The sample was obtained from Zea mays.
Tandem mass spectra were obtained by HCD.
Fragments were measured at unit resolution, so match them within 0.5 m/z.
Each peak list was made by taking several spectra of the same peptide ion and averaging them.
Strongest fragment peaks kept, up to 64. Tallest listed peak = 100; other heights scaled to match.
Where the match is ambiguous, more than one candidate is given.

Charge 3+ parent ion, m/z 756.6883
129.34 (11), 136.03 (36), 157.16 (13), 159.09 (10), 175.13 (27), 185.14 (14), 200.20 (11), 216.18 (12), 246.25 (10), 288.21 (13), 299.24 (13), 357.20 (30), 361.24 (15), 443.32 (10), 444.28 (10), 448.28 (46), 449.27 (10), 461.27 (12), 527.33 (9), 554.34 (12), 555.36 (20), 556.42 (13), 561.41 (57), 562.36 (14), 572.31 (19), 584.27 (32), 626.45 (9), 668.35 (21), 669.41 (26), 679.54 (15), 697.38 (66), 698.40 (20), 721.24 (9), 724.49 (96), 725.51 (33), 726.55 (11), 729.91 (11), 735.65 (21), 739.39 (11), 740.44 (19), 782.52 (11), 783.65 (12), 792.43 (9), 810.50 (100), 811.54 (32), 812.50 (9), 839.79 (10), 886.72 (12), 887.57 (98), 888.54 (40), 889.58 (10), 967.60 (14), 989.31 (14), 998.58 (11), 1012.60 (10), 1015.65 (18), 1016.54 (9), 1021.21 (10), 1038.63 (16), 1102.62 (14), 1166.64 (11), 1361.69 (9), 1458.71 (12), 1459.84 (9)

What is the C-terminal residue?
It is arginine (R).

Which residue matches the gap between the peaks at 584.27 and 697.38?
The gap comes to 113.11. The residue that fits is leucine or isoleucine (L/I), residue mass 113.08.

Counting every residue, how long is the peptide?
A total of 20 residues.

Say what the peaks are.
175.13 → y1
361.24 → y2
448.28 → y3
561.41 → y4
724.49 → y5
887.57 → y6
1015.65 → y7
1102.62 → y8
1361.69 → y11
1458.71 → y12
729.91 → y12++
584.27 → b6
697.38 → b7
810.50 → b8
1166.64 → b12
157.16 → y1-H2O
998.58 → y7-NH3
792.43 → b8-H2O
1038.63 → b19-H2O++
669.41 → a7
782.52 → a8
136.03 → immonium Y
159.09 → immonium W
449.27 → y3 isotope
562.36 → y4 isotope
698.40 → b7 isotope
725.51 → y5 isotope
811.54 → b8 isotope
888.54 → y6 isotope
1016.54 → y7 isotope
1459.84 → y12 isotope

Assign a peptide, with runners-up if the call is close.
AASGC(+57.02)HIIPSGDSQYYLSWR [99%]

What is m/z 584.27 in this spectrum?
The ion at m/z 584.27 is b6, corresponding to the first 6 residues (AASGCH), charge 1+.

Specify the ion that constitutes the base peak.
For m/z 810.50, the assignment is b8: the first 8 residues (AASGCHII), charge 1+.